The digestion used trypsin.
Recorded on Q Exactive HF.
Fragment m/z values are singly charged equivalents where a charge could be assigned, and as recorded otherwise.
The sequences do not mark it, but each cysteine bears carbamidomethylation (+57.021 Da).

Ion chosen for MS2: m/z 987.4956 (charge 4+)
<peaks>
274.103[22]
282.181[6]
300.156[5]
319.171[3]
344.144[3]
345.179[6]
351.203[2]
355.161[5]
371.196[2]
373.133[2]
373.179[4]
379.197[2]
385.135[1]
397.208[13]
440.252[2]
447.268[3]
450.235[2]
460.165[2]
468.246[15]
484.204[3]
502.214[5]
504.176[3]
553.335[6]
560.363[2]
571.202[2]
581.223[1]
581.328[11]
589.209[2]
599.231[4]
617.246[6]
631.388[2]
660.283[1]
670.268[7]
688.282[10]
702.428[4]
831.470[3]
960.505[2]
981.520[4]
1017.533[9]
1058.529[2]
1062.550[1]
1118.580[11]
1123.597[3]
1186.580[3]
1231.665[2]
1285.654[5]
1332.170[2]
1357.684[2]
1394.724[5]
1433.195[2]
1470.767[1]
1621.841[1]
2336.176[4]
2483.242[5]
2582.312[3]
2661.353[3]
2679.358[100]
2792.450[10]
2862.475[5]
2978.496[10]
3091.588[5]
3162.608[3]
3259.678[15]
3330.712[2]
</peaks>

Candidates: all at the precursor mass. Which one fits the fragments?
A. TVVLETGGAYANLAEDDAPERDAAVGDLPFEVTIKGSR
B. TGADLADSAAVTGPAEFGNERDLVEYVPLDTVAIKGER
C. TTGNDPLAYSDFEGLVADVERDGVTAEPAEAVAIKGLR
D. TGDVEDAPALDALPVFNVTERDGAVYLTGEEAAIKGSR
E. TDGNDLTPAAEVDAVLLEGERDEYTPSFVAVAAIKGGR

(D)

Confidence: near certain
Assignments: {"y3": 319.17, "y4": 447.27, "y6": 631.39, "y7": 702.43, "y8": 831.47, "y9": 960.51, "y10": 1017.53, "y11": 1118.58, "y12": 1231.67, "y13": 1394.72, "y16": 1621.84, "y22": 2336.18, "y23": 2483.24, "y24": 2582.31, "y25": 2679.36, "y26": 2792.45, "y28": 2978.50, "y29": 3091.59, "y30": 3162.61, "y31": 3259.68, "y32": 3330.71, "b3": 274.10, "b4": 373.18, "b5": 502.21, "b6": 617.25, "b7": 688.28, "y25-H2O": 2661.35, "b4-H2O": 355.16, "b5-H2O": 484.20, "b6-H2O": 599.23, "b7-H2O": 670.27, "a4": 345.18, "a7": 660.28, "PAL internal": 282.18, "ALD internal": 300.16, "DVE internal": 344.14, "PALD internal": 397.21, "PALDA internal": 468.25, "PALDAL internal": 581.33}